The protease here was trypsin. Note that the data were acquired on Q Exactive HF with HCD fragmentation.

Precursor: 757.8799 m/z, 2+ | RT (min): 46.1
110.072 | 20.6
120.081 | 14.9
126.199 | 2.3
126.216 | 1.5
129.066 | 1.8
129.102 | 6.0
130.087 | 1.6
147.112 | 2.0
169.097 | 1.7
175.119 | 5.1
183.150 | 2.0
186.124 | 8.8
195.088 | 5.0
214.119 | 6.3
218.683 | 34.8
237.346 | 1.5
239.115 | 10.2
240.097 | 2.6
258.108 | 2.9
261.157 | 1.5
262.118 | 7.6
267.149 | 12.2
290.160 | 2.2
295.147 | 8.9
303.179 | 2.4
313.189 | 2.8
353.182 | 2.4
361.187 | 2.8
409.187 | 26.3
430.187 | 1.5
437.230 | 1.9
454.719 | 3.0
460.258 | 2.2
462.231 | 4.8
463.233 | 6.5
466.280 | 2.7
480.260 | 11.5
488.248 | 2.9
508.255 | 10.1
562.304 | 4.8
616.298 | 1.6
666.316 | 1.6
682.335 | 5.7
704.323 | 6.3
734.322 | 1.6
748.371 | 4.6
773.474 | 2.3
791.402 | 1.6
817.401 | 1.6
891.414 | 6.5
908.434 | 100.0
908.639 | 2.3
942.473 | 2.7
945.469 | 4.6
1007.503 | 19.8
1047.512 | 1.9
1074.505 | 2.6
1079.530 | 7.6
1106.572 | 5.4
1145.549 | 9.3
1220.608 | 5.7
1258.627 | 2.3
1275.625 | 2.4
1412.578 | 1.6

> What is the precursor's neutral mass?
Evaluating 2 × (m/z − 1.00728) gives 1513.745 Da.

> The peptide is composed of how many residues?
Its length is 12 residues.

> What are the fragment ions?
immonium H	110.072
immonium F	120.081
y1	175.119
NV-CO internal	186.124
NV internal	214.119
FN internal	262.118
a2	267.149
b2	295.147
y2	303.179
NVV internal	313.189
FNV internal	361.187
b3	409.187
y7(2+)	454.719
FNVV internal	460.258
a4	480.260
b4	508.255
y5	682.335
PENQHQ internal	734.322
y7-NH3	891.414
y7	908.434
y8	1007.503
y9	1106.572
y10	1220.608

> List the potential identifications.
FFNVVPENQHQR
ID confidence: confident, 99%
Alternatives: none in contention

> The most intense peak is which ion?
The m/z 908.434 peak is y7, meaning the last 7 residues (PENQHQR), charge 1+.